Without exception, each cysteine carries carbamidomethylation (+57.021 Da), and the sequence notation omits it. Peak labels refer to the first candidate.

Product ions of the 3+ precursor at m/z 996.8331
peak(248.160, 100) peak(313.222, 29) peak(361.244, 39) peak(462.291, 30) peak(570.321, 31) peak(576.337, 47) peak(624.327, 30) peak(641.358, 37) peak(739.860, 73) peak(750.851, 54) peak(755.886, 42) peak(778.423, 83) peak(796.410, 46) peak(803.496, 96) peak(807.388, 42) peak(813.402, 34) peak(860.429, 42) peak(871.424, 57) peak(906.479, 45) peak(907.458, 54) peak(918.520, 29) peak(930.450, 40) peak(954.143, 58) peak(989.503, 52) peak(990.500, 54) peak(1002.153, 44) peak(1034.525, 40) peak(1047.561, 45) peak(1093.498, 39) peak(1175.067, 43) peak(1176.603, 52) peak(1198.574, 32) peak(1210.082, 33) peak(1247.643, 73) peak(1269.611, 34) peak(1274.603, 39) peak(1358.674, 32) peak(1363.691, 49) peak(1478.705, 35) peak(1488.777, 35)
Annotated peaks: no assignments
Ranking: unknown

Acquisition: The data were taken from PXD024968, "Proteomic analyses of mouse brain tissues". Species: Mus musculus. The proteins had been digested by trypsin. These are HCD spectra acquired on Q Exactive HF.